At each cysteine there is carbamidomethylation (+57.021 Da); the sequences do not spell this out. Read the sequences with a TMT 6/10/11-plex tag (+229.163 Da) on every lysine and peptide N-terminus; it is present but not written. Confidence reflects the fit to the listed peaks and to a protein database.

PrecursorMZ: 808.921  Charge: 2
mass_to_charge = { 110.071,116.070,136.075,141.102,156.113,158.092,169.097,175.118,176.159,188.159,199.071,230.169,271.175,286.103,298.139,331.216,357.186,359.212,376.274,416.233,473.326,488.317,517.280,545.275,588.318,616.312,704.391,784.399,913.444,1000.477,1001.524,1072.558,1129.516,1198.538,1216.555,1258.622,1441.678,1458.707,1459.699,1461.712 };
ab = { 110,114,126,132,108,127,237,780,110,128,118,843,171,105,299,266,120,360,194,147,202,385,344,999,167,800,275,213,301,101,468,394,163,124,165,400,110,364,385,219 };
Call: EGEAPAESESLLR
ID confidence: 99%
Mods: only the fixed ones
Chemical formula: C65[13C]4H114N17[15N]O26
Explained intensity: 78%
Cleavages seen: 10 of 12
Taxon: Homo sapiens
Order not shown by the fragments: P5-A6
Annotation: 141.102 int(AP-CO); 158.092 y1-NH3; 169.097 int(AP); 175.118 y1; 230.169 intact tag; 271.175 y2-NH3; 298.139 int(EAP); 331.216 a1; 359.212 b1; 416.233 b2; 488.317 y4; 517.280 a3; 545.275 b3; 588.318 a4; 616.312 b4; 704.391 y6; 784.399 b6; 913.444 b7; 1000.477 b8; 1001.524 y9; 1072.558 y10; 1129.516 b9; 1198.538 b10-H2O; 1216.555 b10; 1258.622 y12

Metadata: Origin (species): Homo sapiens. The protease used was trypsin. The mass spectrometer used for acquisition was Q Exactive.